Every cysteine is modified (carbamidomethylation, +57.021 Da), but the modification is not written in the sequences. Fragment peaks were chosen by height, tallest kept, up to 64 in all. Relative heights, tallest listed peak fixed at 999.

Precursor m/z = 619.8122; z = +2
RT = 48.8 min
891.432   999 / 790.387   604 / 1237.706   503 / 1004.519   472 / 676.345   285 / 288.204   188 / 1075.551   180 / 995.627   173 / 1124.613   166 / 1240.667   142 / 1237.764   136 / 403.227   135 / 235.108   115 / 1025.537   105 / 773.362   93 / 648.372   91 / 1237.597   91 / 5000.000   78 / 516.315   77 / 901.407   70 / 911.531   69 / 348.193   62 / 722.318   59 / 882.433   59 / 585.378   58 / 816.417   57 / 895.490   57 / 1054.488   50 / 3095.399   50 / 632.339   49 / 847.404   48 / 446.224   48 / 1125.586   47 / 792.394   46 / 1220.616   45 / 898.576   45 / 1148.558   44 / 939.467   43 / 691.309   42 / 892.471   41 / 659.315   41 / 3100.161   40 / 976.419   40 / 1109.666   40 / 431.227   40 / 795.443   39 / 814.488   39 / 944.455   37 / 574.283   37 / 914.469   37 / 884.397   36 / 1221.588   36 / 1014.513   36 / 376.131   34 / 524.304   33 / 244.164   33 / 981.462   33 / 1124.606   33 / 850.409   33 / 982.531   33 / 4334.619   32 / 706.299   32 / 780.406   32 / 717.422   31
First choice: YALTNCLDIR
Certainty: 0.50
Next best: YALTNCIDIR, probability 0.50
Leucine and isoleucine cannot be told apart here.
Observed mass: 1237.610 Da
Fragment matches for the first candidate: 235.108: b2, 288.204: y2, 348.193: b3, 376.131: internal-TNC, 403.227: y3, 431.227: b4-H2O, 446.224: y7^2, 516.315: y4, 659.315: y5-NH3, 676.345: y5, 706.299: b6-NH3, 773.362: y6-NH3, 790.387: y6, 891.432: y7, 1004.519: y8, 1075.551: y9

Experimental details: Taxon: Adineta vaga. Sample conditions: material: whole animal soluble protein extract. Digestion was done with trypsin. The experiment used timsTOF Pro as its mass spectrometer.